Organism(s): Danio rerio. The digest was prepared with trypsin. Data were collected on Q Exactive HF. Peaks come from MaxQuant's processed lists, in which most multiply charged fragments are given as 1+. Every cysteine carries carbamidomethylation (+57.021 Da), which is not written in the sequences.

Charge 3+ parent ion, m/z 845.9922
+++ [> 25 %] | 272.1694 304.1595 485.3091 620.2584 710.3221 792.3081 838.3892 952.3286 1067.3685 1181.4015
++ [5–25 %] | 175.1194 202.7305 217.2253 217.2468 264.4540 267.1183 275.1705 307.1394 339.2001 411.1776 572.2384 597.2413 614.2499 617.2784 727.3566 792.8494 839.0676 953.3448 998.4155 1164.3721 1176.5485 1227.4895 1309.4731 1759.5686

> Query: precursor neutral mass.
2534.955 Da. Working: subtract the proton mass 1.00728 from the m/z, then multiply by 3.

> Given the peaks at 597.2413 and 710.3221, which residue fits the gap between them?
Delta = 113.0808; match: leucine or isoleucine (L/I) (residue mass 113.0841).

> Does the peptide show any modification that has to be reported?
None to report.

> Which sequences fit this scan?
CIHADLQCNDQNDCGDNSDER
Reliability: 0.99

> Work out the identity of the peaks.
y1 = 175.1194, y2 = 304.1595, b3 = 411.1776, b5 = 597.2413, b10^2 = 614.2499, y5 = 620.2584, b6 = 710.3221, y7 = 792.3081, b7 = 838.3892, y8 = 952.3286, b8 = 998.4155, y9 = 1067.3685, y10-NH3 = 1164.3721, y10 = 1181.4015, b10 = 1227.4895, y11 = 1309.4731

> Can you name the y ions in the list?
y1, y2, y5, y7, y8, y9, y10 and y11.

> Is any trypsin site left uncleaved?
There are none.